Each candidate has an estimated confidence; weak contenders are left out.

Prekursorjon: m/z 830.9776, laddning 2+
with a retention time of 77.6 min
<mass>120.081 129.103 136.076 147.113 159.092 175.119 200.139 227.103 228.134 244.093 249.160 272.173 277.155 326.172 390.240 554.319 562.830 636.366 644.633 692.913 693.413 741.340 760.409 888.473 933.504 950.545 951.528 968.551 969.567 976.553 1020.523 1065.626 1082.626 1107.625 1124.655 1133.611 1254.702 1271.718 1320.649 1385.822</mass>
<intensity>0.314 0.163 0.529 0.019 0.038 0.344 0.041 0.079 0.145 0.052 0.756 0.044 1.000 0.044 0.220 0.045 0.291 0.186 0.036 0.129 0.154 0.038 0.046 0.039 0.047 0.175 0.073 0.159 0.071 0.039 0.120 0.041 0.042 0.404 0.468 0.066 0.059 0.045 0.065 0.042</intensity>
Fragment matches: 175.12 y1+, 1124.66 y9+, 562.83 y9++, 1271.72 y10+, 636.37 y10++, 692.91 y11++, 277.16 b2+, 390.24 b3+, 1107.63 y9-NH3+, 554.32 y9-NH3++, 1254.70 y10-NH3+, 249.16 a2+, 200.14 NL-CO internal, 227.10 PE internal, 228.13 NL internal, 326.17 PEV internal, 120.08 imm F, 136.08 imm Y, 693.41 y11++ M+1
Possible identities:
1) YILFPEVIQNLRR 90%
Monoisotopic mass: 1659.9461 Da; Precursor neutral mass: 1659.941 Da; Order not fixed by the main ion series: Y1-I2, P5-R12

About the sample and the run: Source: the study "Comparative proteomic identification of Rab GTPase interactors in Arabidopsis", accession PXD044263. This one is from Arabidopsis thaliana. The study sought candidate interactors of post-Golgi Rab GTPases in Arabidopsis roots. GFP-tagged RAB-A5c, RAB-A2a and RAB-G3f were pulled down with anti-GFP beads from crosslinked microsomes, with untagged wild-type Col-0 plants as control, about three replicates per line. Interactor lists were ranked by comparing the proteomes. Sample details: strain: Col-0; material: roots; treatment: naphthyl acetic acid; dose: 5 µM; time: 3 days after treatment (17 days growth); medium: 0.3x Murashige and Skoog, 1% sucrose, liquid; extract: anti-GFP co-immunoprecipitation of crosslinked microsomes. Protease: trypsin. Measured on Q Exactive.